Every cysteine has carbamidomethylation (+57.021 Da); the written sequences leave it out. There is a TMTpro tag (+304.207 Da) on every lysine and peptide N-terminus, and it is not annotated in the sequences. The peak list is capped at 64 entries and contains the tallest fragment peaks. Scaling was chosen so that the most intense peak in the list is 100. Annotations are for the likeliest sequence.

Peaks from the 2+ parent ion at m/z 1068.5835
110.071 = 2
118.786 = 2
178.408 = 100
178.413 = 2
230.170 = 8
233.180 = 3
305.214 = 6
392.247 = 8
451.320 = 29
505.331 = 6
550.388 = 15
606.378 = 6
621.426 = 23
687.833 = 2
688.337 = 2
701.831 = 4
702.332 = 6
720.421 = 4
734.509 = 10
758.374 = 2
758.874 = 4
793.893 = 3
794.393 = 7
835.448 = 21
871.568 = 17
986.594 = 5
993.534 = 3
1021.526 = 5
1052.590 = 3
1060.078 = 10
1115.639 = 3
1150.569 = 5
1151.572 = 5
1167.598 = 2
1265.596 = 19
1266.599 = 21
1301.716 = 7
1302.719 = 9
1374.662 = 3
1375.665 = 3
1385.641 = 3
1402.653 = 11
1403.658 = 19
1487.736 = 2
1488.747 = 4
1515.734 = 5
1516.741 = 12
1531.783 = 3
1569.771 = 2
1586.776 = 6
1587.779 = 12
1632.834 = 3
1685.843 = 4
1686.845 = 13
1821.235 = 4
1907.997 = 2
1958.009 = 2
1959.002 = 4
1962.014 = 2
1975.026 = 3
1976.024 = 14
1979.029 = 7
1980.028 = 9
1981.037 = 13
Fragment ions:
mz,ion
110.071,imm. H
305.214,tag ion
392.247,b1
451.320,y1
505.331,b2
550.388,y2
606.378,b3
621.426,y3
701.831,b9++
702.332,b9++ M+1
720.421,b4
734.509,y4
758.374,b10++
758.874,b10++ M+1
793.893,b11++
835.448,b5
871.568,y5
986.594,y6
993.534,a6
1021.526,b6
1060.078,precursor-NH3++
1115.639,y7
1150.569,b7
1151.572,b7 M+1
1265.596,b8
1266.599,b8 M+1
1301.716,y8
1302.719,y8 M+1
1374.662,a9
1375.665,a9 M+1
1402.653,b9
1403.658,b9 M+1
1487.736,a10
1515.734,b10
1586.776,b11
1685.843,b12
Interpretation: SLTNDWEDHLAVK
Estimated confidence: high
Runners-up: none close
Molecular formula: C83[13C]14H152N20[15N]4O29
Precursor mass error: +0.8 ppm
Share of listed intensity explained: 56%
Measured neutral mass: 2135.152 Da

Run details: Sample: Homo sapiens. Experimental condition: strain: HCT116; material: cell lysate; extract: soluble fraction after 48-58 °C heat gradient; multiplexed treatments: water control, O-acetyl-ADP-ribose, ADP-ribose, nicotinamide, NAD, AMP (1 mM each). Digestion: trypsin. Spectra were acquired by HCD fragmentation; the instrument was Orbitrap Fusion Lumos.